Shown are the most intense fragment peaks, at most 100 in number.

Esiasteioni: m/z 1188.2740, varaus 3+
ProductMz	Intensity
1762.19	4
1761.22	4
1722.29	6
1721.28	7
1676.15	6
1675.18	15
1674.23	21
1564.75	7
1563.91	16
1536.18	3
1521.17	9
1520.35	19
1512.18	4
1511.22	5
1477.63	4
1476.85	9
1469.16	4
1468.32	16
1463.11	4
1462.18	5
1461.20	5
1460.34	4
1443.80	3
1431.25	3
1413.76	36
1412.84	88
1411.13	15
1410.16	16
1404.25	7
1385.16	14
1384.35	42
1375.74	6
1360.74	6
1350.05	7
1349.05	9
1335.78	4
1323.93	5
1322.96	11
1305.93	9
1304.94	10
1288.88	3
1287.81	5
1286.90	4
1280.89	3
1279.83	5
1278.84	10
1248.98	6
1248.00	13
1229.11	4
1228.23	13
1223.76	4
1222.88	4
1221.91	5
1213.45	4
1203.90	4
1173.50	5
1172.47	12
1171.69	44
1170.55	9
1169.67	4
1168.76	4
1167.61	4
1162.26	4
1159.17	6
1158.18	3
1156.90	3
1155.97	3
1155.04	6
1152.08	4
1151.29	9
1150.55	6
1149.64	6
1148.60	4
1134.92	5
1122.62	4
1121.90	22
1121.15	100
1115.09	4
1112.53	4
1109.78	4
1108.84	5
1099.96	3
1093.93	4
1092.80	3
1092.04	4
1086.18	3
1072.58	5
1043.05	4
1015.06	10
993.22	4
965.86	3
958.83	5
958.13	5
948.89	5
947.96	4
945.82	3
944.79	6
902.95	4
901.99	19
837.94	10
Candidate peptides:
- MASFSSQGPNTLTPDILKPDITGPGMN[+0.9840]ILAAFTR - likely, 70%
- another sequence or form - long shot, 30%
Explained peaks:
837.94 → y16 2+
901.99 → y17 2+
1015.06 → y19 2+
1121.15 → y21 2+ or y32 3+
1171.69 → y22 2+
1228.23 → y23 2+
1278.84 → y24 2+
1384.35 → y26 2+
1412.84 → y27 2+
1476.85 → y28 2+
1520.35 → y29 2+
1563.91 → y30 2+

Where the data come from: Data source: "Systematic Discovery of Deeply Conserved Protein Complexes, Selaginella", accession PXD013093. In terms of species, the sample is from Selaginella moellendorffii. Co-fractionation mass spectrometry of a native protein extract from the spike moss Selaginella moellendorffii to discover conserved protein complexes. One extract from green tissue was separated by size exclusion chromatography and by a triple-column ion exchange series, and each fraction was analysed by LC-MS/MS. Recorded for this sample: run type: fraction series; material: green tissue; extract: native protein extract, size exclusion chromatography; fraction: SEC fraction 26. The protease here was trypsin. Acquisition instrument: Orbitrap Fusion Lumos. Fragments were measured at unit resolution, so match them within 0.5 m/z.